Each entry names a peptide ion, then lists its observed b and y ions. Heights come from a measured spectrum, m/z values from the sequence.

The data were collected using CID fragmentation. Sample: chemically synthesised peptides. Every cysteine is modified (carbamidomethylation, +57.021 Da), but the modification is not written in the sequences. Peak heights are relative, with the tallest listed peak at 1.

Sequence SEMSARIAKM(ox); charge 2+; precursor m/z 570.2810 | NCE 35
166.0532 <0.14> <y1>
217.0819 <0.29> <b2>
294.1482 <0.23> <y2>
348.1224 <0.04> <b3>
365.1853 <0.16> <y3>
388.1920 <0.10> <b7++>
396.7234 <0.13> <y7++>
423.7105 <0.06> <b8++>
435.1544 <0.06> <b4>
462.2437 <0.87> <y8++>
478.2694 <0.19> <y4>
487.7580 <0.33> <b9++>
506.1915 <0.13> <b5>
526.7650 <0.10> <y9++>
634.3705 <0.14> <y5>
662.2927 <0.17> <b6>
705.4076 <0.17> <y6>
775.3767 <0.32> <b7>
792.4396 <0.39> <y7>
846.4138 <0.88> <b8>
923.4801 <0.35> <y8>
974.5088 <1.00> <b9>

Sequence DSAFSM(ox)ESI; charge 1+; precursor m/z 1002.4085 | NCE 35
348.1765 <0.01> <y3>
421.1718 <0.01> <b4>
495.2119 <0.09> <y4>
508.2038 <0.02> <b5>
582.2440 <0.39> <y5>
655.2392 <0.20> <b6>
729.3124 <0.29> <y6>
784.2818 <0.88> <b7>
800.3495 <0.26> <y7>
871.3138 <1.00> <b8>
887.3815 <0.06> <y8>

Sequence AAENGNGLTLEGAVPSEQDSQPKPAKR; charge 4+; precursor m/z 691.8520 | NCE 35
489.9232 <0.20> <y13+++>
522.9460 <0.03> <y14+++>
557.2314 <0.01> <b6>
577.8174 <0.01> <y10++>
599.3987 <0.10> <y5>
646.3411 <0.01> <y18+++>
680.0236 <0.01> <y19+++>
727.3369 <0.01> <b8>
734.3812 <1.00> <y13++>
736.7255 <0.02> <y21+++>
783.9153 <0.07> <y14++>
793.7469 <0.01> <y23+++>
819.4339 <0.03> <y15++>
828.3846 <0.01> <b9>
831.7612 <0.02> <y24+++>
847.9446 <0.13> <y16++>
874.7755 <0.03> <y25+++>
912.4659 <0.04> <y17++>
1070.5112 <0.01> <b11>
1127.5327 <0.01> <b12>
1198.5698 <0.09> <b13>
1297.6383 <0.02> <b14>

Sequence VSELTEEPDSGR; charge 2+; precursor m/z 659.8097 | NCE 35
232.1404 <0.01> <y2>
316.1503 <0.06> <b3>
319.1725 <0.14> <y3>
330.6510 <0.06> <y6++>
395.1723 <0.02> <y7++>
429.2344 <0.13> <b4>
434.1994 <0.04> <y4>
502.2382 <0.03> <y9++>
530.2820 <0.07> <b5>
531.2521 <1.00> <y5>
566.7595 <0.14> <y10++>
610.2755 <0.05> <y11++>
788.3672 <0.28> <b7>
789.3373 <0.60> <y7>
890.3850 <0.62> <y8>
1000.4470 <0.02> <b9>
1003.4691 <0.15> <y9>
1087.4790 <0.02> <b10>
1132.5117 <0.04> <y10>